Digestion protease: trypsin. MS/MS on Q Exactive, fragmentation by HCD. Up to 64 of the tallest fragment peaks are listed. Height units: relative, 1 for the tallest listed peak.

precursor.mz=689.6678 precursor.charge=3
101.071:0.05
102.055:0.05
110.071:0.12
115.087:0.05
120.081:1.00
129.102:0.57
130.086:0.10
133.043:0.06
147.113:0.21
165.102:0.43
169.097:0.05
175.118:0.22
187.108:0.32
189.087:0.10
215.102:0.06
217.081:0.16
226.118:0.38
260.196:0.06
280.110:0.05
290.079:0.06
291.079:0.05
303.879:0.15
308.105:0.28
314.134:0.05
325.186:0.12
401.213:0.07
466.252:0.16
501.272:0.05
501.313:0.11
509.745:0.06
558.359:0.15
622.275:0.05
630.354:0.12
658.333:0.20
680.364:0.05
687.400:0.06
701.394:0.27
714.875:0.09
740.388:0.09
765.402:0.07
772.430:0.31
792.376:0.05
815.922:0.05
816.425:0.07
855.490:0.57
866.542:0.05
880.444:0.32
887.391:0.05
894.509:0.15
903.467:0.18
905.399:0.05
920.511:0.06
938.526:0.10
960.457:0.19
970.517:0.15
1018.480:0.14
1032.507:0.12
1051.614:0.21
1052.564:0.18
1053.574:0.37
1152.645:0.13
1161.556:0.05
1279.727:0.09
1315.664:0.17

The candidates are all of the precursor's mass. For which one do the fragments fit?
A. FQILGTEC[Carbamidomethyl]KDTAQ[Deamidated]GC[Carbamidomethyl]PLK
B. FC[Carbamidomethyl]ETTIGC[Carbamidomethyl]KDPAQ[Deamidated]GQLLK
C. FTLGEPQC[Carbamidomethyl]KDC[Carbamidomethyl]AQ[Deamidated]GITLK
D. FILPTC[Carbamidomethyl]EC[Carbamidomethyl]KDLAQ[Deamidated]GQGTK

B. Matching the b and y ions to the spectrum gives 3 for A, 14 for B, 3 for C and 2 for D.

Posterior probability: 0.98
Explained peaks:
101.07: Q immonium
102.06: E immonium
120.08: F immonium
129.10: y1-H2O+
130.09: y1-NH3+
133.04: C(cam) immonium
147.11: y1+
260.20: y2+
280.11: a2+
308.11: b2+
558.36: y5+
658.33: y12++
687.40: y6+
714.88: y13++
765.40: y14++
815.92: y15++
816.43: y15++ isotope
855.49: y8+
880.44: y16++
960.46: y17++
970.52: y9+
1315.66: y12+